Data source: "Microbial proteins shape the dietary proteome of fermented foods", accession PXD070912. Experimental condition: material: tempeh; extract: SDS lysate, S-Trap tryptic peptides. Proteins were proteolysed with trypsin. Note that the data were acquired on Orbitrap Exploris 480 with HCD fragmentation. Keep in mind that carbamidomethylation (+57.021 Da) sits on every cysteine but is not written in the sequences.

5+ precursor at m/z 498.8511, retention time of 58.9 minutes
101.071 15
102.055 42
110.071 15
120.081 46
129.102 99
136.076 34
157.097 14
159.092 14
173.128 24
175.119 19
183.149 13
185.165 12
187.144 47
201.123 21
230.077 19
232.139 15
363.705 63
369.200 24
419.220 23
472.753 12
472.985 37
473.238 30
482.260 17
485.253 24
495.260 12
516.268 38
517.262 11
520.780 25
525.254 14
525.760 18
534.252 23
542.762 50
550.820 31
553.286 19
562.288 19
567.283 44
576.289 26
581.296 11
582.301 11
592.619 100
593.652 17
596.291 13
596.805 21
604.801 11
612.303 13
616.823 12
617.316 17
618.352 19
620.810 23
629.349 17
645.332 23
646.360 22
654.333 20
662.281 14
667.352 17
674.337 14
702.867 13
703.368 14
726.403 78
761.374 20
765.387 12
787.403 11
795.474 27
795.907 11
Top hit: SGTRN[+0.9840]KEYLTVGVDNEPIFHGR
Assignment confidence: probable
Molecular formula: C108H168N32O36; Calculated monoisotopic mass: 2489.2299 Da; Error: -4.3 ppm; Intensity explained: 56%; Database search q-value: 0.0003; Neutral mass: 2489.219 Da
Identified fragments: imm E (102.055) | imm H (110.071) | imm F (120.081) | int(VG-28) (129.102) | imm Y (136.076) | int(VG) (157.097) | int(TV-28) (173.128) | y1 (175.119) | int(TV) (201.123) | int(DN) (230.077) | y2 (232.139) | y6^2+ (363.705) | y3 (369.200) | y7-18^2+ (419.220) | y8^2+ (485.253) | y4 (516.268) | b9^2+ (525.760) | y9-17^2+ (534.252) | y9^2+ (542.762) | b10-18^2+ (567.283) | b10^2+ (576.289) | b11-18^2+ (616.823) | b11-17^2+ (617.316) | y11^2+ (620.810) | y5 (629.349) | b6 (645.332) | b12^2+ (654.333) | y6 (726.403) | b14^2+ (761.374)